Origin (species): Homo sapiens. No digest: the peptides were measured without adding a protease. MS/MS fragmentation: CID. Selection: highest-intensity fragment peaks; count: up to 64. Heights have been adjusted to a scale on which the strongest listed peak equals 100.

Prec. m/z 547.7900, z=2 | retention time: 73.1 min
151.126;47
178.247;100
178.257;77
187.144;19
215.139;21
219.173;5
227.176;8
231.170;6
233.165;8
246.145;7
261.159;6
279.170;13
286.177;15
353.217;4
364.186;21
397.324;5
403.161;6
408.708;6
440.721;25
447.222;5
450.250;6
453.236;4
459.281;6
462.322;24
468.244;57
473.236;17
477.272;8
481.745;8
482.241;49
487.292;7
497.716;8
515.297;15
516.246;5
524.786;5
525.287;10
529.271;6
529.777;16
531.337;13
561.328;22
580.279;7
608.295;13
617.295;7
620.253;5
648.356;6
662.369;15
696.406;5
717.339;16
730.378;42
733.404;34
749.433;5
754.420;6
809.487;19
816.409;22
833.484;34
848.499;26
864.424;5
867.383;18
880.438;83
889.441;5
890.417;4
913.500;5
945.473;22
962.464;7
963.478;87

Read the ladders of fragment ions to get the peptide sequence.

Precursor neutral mass is 1093.565 Da (m/z 547.7900, charge state 2+).

The y ladder begins at 19.018 (water plus a proton) and is read from the C-terminus:
y2 279.170: +260.152 = perhaps F + L/I (order unknown)
y4 515.297: +236.127 = perhaps H + V (order unknown)
y5 662.369: +147.072 = F
y6 733.404: +71.035 = A
y7 880.438: +147.034 = M(+15.99)
Mass difference, last y ion to MH+: 214.13 = perhaps L/I + T (order unknown)

Reading from the N-terminal end, the b series starts at a proton (1.007):
b2 215.139: +214.132 = perhaps L/I + T (order unknown)
b? 580.279: +365.140 = residues not identified by this step
b? 717.339: +137.060 = H
b? 816.409: +99.070 = V
b? 963.478: +147.069 = F
Last b -> MH+ - H2O (whole peptide): 113.08 = L/I

From these steps alone: <gap 214.132>M(+15.99)AFHVFL. I and L are not distinguished.

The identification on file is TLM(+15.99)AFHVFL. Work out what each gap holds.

214.132 = TL (calculated 214.132)
Calculated mass 1093.563 Da; observed 1093.565 Da.

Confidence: secure
Fragment matches: 187.144 a2; 215.139 b2; 261.159 y2-H2O; 279.170 y2; 408.708 b7^2+; 440.721 y7^2+; 473.236 b8-H2O^2+; 482.241 b8^2+; 515.297 y4; 580.279 b5; 662.369 y5; 717.339 b6; 733.404 y6; 816.409 b7; 880.438 y7; 945.473 b8-H2O; 963.478 b8